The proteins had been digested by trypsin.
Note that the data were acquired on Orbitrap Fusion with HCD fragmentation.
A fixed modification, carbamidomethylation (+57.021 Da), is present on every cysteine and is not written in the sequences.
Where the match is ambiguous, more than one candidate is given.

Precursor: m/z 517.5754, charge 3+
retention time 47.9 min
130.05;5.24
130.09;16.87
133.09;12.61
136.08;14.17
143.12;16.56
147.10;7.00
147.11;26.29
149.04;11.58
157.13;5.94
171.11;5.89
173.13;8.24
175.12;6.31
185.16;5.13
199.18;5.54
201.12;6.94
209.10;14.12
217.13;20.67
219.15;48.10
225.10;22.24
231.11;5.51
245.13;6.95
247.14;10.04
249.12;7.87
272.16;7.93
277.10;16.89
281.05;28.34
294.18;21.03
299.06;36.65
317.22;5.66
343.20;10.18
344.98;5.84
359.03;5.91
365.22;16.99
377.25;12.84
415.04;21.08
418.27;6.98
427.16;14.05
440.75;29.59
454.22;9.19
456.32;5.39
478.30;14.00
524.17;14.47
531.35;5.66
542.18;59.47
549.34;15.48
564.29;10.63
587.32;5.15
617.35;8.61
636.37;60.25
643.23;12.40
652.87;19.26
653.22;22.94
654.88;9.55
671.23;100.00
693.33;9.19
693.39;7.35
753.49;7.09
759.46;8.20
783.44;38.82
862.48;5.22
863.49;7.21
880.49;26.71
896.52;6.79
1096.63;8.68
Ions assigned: y1 +K 147.11 | y2 +F 294.18 | y3 +A 365.22 | y4 +L 478.30 | y5 +A 549.34 | y6 +S 636.37 | y7 +F 783.44 | y8 +P 880.49 | y8²⁺ 440.75 | b2 +HS 225.10 | b4 +SD 427.16 | b5 +D 542.18 | b6 +E 671.23 | y1-NH3 130.09 | y8-H2O 862.48 | b5-H2O 524.17 | b6-H2O 653.22 | a6 643.23 | int. PF-CO 217.13 | int. PF 245.13 | int. SAL 272.16 | int. SALA 343.20 | int. PFSALA 587.32
ID: HSSDDEPFSALAFK
ID confidence: confident
Mods: none; Chemical formula: C69H99N17O24; Precursor error: -0.3 ppm; Matched intensity: 55%; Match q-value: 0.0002; Measured neutral mass: 1549.704 Da